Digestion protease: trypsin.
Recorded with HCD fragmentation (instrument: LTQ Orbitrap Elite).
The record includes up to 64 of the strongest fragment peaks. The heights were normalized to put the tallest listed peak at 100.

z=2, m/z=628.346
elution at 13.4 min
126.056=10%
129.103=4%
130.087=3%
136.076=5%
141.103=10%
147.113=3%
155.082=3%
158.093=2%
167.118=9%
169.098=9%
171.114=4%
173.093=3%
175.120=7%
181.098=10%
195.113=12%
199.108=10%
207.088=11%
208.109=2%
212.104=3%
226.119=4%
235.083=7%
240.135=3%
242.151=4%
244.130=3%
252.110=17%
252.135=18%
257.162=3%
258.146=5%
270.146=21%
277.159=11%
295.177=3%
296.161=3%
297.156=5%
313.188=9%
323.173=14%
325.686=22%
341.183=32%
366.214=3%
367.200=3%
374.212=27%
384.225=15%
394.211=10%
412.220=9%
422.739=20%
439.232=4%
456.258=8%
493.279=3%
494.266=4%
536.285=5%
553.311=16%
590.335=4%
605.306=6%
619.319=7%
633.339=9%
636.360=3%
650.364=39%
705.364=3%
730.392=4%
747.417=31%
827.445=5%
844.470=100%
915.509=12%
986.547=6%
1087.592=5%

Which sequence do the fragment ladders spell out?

The precursor has m/z 628.346 and charge 2+, which gives a neutral mass of 1254.677 Da.

The y ions, taken from the C-terminus, build up from water plus a proton (19.018):
y1 175.120: +156.102 = R
y? 456.258: +281.138 = residues not identified by this step
y? 553.311: +97.053 = P
y? 650.364: +97.053 = P
y? 747.417: +97.053 = P
y? 844.470: +97.053 = P
y? 915.509: +71.039 = A
y? 986.547: +71.038 = A
y? 1087.592: +101.045 = T
Step from the final y ion to the whole peptide (MH+): 168.09 = maybe A + P; order not shown

The b-ion series, read from the N-terminus, with a start of 1.007 (one proton):
b2 169.098: +168.091 = maybe A + P; order not shown
b3 270.146: +101.048 = T
b4 341.183: +71.037 = A
b5 412.220: +71.037 = A

Reading, N- to C-terminus: {168.091}TAAPPPP{281.138}R (unresolved stretches are given as masses).

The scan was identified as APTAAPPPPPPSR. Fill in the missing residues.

- AP: calculated 168.090, observed 168.091
- PPS: calculated 281.138, observed 281.138
The peptide's calculated mass is 1254.672 Da.

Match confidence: 99%
Peaks accounted for: 141.10 = a(2) | 155.08 = TA-H2O internal | 158.09 = y(1)-NH3 | 167.12 = PP-CO internal | 169.10 = b(2) | 171.11 = PT-CO internal | 173.09 = TA internal | 175.12 = y(1) | 181.10 = PT-H2O internal | 195.11 = PP internal | 199.11 = PT internal | 226.12 = TAA-H2O internal | 240.14 = AAP internal | 242.15 = a(3) | 244.13 = TAA internal | 252.14 = b(3)-H2O | 270.15 = b(3) | 313.19 = a(4) | 323.17 = b(4)-H2O | 325.69 = y(6)(2+) | 341.18 = b(4) | 374.21 = y(7)(2+) | 384.23 = a(5) | 394.21 = b(5)-H2O | 412.22 = b(5) | 422.74 = y(8)(2+) | 439.23 = y(4)-NH3 | 456.26 = y(4) | 536.29 = y(5)-NH3 | 553.31 = y(5) | 633.34 = y(6)-NH3 | 650.36 = y(6) | 730.39 = y(7)-NH3 | 747.42 = y(7) | 827.45 = y(8)-NH3 | 844.47 = y(8) | 915.51 = y(9) | 986.55 = y(10) | 1087.59 = y(11)